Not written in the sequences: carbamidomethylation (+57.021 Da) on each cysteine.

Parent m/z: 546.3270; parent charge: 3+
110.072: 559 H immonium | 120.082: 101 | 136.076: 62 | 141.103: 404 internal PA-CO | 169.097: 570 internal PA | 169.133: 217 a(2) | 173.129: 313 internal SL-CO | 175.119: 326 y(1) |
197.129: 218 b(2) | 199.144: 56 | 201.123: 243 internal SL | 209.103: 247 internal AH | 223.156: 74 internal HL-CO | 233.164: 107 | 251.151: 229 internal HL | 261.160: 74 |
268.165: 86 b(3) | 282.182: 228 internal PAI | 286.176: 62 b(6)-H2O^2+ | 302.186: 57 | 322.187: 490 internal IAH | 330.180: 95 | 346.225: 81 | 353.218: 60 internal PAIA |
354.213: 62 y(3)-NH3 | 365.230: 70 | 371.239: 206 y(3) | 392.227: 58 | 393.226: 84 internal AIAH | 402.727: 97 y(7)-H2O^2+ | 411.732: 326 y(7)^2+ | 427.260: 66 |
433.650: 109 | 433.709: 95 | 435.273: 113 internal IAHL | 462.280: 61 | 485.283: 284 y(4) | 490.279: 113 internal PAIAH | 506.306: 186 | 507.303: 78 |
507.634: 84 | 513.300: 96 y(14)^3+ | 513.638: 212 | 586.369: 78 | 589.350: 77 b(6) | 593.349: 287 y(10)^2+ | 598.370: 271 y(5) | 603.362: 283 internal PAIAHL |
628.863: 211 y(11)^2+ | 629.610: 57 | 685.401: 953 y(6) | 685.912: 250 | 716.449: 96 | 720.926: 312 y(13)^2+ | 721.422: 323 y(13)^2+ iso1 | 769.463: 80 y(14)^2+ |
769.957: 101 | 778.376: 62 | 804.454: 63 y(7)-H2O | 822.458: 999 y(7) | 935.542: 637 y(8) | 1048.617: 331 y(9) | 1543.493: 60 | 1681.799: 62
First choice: VPAIAHLIHSLNPVR
Assignment confidence: 0.99
Other candidates: none found
Elemental formula: C75H125N23O18 | Calculated mass: 1635.9573 Da | Precursor error: +1.1 ppm | Species: Homo sapiens | Stretches of unproven order: P13-V14

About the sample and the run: Organism(s): Homo sapiens. Fragmentation type: HCD.